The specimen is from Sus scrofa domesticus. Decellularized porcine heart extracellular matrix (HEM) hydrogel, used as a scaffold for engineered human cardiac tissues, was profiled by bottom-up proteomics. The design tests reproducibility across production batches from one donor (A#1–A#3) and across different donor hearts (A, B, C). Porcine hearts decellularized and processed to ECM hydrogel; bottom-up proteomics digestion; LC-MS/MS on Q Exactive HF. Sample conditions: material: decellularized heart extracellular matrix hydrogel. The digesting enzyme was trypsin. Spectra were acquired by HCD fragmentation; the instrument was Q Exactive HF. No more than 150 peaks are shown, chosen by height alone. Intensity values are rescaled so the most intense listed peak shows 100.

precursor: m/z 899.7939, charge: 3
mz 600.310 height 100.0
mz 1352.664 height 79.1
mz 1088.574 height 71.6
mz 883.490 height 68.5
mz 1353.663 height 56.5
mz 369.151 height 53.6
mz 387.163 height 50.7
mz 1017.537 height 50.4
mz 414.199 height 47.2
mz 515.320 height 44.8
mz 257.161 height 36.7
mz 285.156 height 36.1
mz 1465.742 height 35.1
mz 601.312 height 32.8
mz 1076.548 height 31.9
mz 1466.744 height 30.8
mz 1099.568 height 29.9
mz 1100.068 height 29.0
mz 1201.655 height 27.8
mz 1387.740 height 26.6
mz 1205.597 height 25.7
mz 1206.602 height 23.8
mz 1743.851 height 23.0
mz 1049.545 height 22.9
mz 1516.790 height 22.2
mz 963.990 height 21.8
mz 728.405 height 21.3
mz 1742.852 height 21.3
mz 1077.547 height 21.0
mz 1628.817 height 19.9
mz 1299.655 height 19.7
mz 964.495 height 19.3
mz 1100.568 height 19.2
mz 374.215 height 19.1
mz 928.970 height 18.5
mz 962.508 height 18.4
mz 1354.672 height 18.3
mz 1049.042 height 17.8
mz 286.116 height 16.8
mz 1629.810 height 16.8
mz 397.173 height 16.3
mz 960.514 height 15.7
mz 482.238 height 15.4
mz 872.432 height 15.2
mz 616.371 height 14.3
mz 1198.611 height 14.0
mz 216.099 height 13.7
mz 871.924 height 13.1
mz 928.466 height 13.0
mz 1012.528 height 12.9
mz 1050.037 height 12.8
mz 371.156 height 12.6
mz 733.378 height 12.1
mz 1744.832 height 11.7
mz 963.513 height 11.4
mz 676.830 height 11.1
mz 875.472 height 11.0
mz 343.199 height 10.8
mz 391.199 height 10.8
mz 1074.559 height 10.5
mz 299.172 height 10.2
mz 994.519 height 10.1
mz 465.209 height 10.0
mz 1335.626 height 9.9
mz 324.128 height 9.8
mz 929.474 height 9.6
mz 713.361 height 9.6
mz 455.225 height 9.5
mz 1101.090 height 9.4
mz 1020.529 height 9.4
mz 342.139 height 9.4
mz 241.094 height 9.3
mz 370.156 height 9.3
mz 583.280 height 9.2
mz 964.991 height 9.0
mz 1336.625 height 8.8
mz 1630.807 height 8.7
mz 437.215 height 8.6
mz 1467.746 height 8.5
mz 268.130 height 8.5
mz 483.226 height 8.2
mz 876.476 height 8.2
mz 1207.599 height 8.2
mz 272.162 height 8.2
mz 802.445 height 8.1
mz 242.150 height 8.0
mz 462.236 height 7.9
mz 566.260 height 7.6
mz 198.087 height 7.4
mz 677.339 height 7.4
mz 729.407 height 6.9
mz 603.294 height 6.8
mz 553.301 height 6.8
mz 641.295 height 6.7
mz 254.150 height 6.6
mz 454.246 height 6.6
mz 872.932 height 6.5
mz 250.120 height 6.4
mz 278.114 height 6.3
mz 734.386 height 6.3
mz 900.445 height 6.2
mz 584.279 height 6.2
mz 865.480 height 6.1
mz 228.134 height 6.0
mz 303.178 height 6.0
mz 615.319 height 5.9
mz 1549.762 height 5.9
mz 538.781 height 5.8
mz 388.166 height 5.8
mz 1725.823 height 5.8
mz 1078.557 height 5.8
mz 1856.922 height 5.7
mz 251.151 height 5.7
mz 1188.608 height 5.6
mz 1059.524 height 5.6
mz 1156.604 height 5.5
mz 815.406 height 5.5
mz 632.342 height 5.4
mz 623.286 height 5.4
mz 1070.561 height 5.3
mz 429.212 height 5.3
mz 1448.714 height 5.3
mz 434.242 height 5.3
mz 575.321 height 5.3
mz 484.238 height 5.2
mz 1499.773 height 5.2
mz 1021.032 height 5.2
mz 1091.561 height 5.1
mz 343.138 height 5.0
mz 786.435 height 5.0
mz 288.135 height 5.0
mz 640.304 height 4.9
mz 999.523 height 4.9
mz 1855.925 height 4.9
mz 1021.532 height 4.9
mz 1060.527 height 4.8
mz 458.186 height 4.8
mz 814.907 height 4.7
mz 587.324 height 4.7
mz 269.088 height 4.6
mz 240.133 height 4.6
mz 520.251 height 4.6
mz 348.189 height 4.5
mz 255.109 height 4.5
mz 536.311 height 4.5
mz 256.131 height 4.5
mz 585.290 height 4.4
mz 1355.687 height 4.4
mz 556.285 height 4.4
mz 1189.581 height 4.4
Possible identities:
1. [Carbamidomethyl]-GGNTLTGLALNYIFENSFKPEAGAR - 0.65
Peaks accounted for: 198.087 is int NT-H2O, 216.099 is int NT, 228.134 is int LN, 242.150 is int GLA, 250.120 is int NY-CO, 254.150 is int LTG-H2O, 269.088 is b3-NH3+, 272.162 is int LTG, 278.114 is int NY, 286.116 is b3+, 299.172 is int ALN, 303.178 is y3+, 343.199 is int TGLA, 369.151 is b4-H2O+, 370.156 is b4-H2O+ iso1, 374.215 is y4+, 387.163 is b4+, 388.166 is b4+ iso1, 391.199 is int LNY, 462.236 is int ALNY, 482.238 is b5-H2O+, 483.226 is b5-NH3+, 538.781 is y10++, 583.280 is b6-H2O+, 584.279 is b6-H2O+ iso1, 600.310 is y6+, 601.312 is y6+ iso1, 603.294 is y11++, 640.304 is b7-H2O+, 641.295 is b7-NH3+, 676.830 is y12++, 728.405 is y7+, 729.407 is y7+ iso1, 733.378 is y13++, 814.907 is y14++, 815.406 is y14++ iso1, 871.924 is y15++, 872.432 is y15++ iso1, 872.932 is y15++ iso2, 875.472 is y8+, 876.476 is y8+ iso1, 928.466 is y16++, 928.970 is y16++ iso1, 929.474 is y16++ iso2, 962.508 is y9+, 963.513 is y9+ iso1, 963.990 is y17++, 964.495 is y17++ iso1, 964.991 is y17++ iso2, 1020.529 is y18++, 1021.032 is y18++ iso1, 1021.532 is y18++ iso2, 1049.042 is y19++, 1049.545 is y19++ iso1, 1059.524 is y10-NH3+, 1060.527 is y10-NH3+ iso1, 1076.548 is y10+, 1077.547 is y10+ iso1, 1078.557 is y10+ iso2, 1099.568 is y20++, 1100.068 is y20++ iso1, 1100.568 is y20++ iso2, 1189.581 is b22-NH3++, 1205.597 is y11+, 1206.602 is y11+ iso1, 1207.599 is y11+ iso2, 1335.626 is y12-NH3+, 1336.625 is y12-NH3+ iso1, 1352.664 is y12+, 1353.663 is y12+ iso1, 1354.672 is y12+ iso2, 1355.687 is y12+ iso3, 1448.714 is y13-NH3+, 1465.742 is y13+, 1466.744 is y13+ iso1, 1467.746 is y13+ iso2, 1628.817 is y14+, 1629.810 is y14+ iso1, 1630.807 is y14+ iso2, 1725.823 is y15-NH3+, 1742.852 is y15+, 1743.851 is y15+ iso1, 1855.925 is y16+, 1856.922 is y16+ iso1